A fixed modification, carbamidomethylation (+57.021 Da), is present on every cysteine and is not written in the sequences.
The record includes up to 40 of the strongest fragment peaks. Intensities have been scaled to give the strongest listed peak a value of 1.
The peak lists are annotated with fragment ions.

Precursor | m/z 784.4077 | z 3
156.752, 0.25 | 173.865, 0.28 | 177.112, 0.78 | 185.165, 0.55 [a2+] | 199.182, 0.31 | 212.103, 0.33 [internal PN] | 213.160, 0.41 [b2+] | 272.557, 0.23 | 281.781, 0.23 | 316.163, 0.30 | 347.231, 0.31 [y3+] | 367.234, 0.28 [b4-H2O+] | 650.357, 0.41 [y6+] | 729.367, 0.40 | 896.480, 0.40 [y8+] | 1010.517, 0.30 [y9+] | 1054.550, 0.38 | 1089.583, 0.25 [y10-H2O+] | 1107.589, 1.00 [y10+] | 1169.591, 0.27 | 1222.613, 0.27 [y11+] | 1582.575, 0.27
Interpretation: LVATMPLFANADPNFVTAMLSK, 90%
PTMs: none; Formula: C107H171N25O30S2; Theoretical neutral mass: 2350.2065 Da; Matched intensity: 55%; Backbone bonds with an ion: 7 of 21; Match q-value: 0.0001; Protein match: Potassium/sodium hyperpolarization-activated cyclic nucleotide-gated channel 1 (HCN1, O60741); Residues: 469-490; Taxon: Homo sapiens; Neutral mass: 2350.201 Da; Stretches of unproven order: L1-V2, A3-A11, F15-V16, T17-M19, L20-K22

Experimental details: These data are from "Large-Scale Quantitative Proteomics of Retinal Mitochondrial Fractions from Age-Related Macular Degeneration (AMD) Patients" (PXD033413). The specimen is from Homo sapiens. The sample: material: retinal pigment epithelium, organelle-enriched fraction; clinical group: early AMD (Minnesota Grading System stage 2). The digestion used trypsin. Instrument for these spectra: Orbitrap Fusion Lumos.